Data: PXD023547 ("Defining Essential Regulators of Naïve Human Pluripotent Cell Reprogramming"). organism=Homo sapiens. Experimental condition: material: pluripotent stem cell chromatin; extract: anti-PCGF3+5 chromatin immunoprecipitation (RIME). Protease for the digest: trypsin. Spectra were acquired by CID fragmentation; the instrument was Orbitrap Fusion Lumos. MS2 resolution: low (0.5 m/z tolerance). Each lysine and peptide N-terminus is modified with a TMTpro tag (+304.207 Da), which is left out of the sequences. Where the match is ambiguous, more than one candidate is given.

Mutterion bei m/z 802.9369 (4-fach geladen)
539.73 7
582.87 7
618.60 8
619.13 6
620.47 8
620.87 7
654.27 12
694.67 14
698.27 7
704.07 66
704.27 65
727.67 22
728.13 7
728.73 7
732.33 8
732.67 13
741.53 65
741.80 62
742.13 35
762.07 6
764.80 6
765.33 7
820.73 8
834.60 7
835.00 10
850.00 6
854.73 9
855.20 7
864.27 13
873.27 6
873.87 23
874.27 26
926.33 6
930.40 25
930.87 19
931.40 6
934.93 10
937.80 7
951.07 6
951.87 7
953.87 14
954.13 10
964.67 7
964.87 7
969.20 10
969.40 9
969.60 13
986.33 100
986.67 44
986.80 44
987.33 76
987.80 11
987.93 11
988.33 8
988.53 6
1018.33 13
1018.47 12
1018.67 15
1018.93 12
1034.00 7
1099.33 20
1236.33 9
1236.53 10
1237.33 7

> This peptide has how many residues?
21 amino acid residues.

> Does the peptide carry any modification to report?
No, none.

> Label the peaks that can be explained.
b(12)^3 (704.07) | b(7)^2 (728.13) | y(12)^2 (732.33) | b(13)^3 (741.80) | b(9)^2 (874.27) | b(10)^2 (930.40) | b(19)^3 or y(8)-NH3 (969.60) | y(8) (986.33) | y(9) or y(18)-H2O^2 (1099.33)

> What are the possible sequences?
KEQQNAFYEILHLPNLTEEQR
Estimated probability: 95%
Lower-ranked matches: none

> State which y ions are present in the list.
y8 and y12.

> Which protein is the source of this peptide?
Immunoglobulin G-binding protein A (spa, P38507, Staphylococcus aureus), residues 276 to 296.

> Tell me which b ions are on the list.
b7, b9, b10, b12 and b13.

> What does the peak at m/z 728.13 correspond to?
m/z 728.13 represents b(7)^2, namely the first 7 residues (KEQQNAF), charge 2+.